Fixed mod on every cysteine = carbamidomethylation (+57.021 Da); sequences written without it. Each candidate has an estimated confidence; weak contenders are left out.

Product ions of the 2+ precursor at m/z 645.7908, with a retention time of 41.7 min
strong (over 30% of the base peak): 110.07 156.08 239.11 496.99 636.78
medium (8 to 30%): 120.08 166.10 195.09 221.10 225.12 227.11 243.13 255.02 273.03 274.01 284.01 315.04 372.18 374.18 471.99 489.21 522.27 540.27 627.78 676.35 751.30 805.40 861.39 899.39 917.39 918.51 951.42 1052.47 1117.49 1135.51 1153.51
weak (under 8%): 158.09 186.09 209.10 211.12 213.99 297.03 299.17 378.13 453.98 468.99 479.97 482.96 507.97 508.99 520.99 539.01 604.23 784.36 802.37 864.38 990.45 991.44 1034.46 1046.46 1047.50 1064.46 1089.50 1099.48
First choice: HTTSIFDDFAH - 0.99
Modified residues: none
Elemental formula: C58H79N15O19
Share of listed intensity explained: 60%
Interpreted peaks:
* 110.07 = immonium H
* 120.08 = immonium F
* 156.08 = y1
* 209.10 = y2-H2O
* 211.12 = a2
* 221.10 = b2-H2O
* 227.11 = y2
* 239.11 = b2
* 374.18 = y3
* 378.13 = FDD internal
* 489.21 = y4
* 522.27 = b5-H2O
* 540.27 = b5
* 604.23 = y5
* 636.78 = precursor-H2O^2
* 751.30 = y6
* 784.36 = b7-H2O
* 802.37 = b7
* 864.38 = y7
* 899.39 = b8-H2O
* 917.39 = b8
* 951.42 = y8
* 1034.46 = y9-H2O
* 1046.46 = b9-H2O
* 1052.47 = y9
* 1064.46 = b9
* 1117.49 = b10-H2O
* 1135.51 = b10
* 1153.51 = y10

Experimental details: Source species: Homo sapiens. Note that fragmentation was by HCD.